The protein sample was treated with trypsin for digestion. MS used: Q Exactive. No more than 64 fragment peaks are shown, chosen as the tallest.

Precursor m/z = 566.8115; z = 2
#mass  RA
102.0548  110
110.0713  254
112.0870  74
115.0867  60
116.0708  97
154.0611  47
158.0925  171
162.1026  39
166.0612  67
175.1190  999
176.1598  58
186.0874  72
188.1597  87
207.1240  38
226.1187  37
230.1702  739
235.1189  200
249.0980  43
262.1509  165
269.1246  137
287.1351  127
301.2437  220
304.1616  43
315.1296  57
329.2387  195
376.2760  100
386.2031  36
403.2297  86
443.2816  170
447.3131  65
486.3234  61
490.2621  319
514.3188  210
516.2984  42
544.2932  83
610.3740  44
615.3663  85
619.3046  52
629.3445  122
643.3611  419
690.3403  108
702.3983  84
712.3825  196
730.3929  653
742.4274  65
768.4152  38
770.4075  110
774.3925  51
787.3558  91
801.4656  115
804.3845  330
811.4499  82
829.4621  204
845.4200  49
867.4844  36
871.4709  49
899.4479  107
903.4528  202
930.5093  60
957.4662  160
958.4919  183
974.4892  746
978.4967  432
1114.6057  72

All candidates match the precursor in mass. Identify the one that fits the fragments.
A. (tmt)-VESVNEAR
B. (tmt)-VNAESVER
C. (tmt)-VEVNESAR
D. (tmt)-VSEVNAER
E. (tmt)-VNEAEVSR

B: (tmt)-VNAESVER.

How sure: confident, 99%
Ions assigned:
175.1190: y1
230.1702: cleaved tag
730.3929: b5
643.3611: b4
804.3845: y7
490.2621: y4
301.2437: a1
514.3188: b3
829.4621: b6
712.3825: b5-H2O
329.2387: b1
158.0925: y1-NH3
443.2816: b2
287.1351: y2-NH3
801.4656: a6
102.0548: immonium E
690.3403: y6
787.3558: y7-NH3
403.2297: y3
615.3663: a4
702.3983: a5
811.4499: b6-H2O
112.0870: immonium R-NH3
186.0874: internal-NA
486.3234: a3
315.1296: internal-NAE
619.3046: y5
304.1616: y2
386.2031: y3-NH3